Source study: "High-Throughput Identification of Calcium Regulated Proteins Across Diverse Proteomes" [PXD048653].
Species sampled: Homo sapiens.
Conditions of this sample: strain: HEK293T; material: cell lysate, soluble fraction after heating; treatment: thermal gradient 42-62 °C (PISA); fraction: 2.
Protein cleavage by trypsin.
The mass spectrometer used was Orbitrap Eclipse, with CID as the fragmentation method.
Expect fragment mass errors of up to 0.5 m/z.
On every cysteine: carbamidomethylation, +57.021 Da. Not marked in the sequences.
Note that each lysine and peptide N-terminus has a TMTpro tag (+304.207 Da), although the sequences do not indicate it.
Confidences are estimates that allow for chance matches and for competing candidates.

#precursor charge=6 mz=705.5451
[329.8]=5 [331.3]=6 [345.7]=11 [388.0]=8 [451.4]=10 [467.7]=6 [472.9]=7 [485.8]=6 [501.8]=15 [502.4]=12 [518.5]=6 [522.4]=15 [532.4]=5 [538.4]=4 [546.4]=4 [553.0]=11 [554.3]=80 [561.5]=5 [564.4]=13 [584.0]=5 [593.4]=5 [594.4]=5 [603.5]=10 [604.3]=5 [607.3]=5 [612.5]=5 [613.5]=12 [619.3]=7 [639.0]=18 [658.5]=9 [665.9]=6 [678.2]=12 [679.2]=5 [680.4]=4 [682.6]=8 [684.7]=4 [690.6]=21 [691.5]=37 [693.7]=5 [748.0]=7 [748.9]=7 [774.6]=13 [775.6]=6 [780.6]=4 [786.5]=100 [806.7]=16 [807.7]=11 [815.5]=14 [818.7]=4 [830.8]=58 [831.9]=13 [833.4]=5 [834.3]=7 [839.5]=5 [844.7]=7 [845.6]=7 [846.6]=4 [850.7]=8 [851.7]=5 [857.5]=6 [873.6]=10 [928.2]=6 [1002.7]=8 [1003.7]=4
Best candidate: ATSPLCTSTASMVSSSPSTPSNIPQKPSQPAAK
Certainty: fairly high
Modified residues: only the fixed ones; Mass error: -1.6 ppm; Intensity explained: 49%; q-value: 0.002; Protein: CAP-Gly domain-containing linker protein 1 (CLIP1, P30622); Protein positions: 145-177; Protein's organism: Homo sapiens
Peak identities:
m/z 345.7: y4^2
m/z 451.4: y1
m/z 501.8: y7^2
m/z 522.4: y2
m/z 546.4: b3-H2O
m/z 564.4: b3
m/z 593.4: y3
m/z 690.6: y4
m/z 691.5: b11^2
m/z 774.6: b5
m/z 775.6: b5 13C
m/z 786.5: y17^3
m/z 806.7: b13^2
m/z 815.5: y18^3
m/z 818.7: y5
m/z 830.8: y10^2
m/z 873.6: y20^3
m/z 1002.7: y7
m/z 1003.7: y7 13C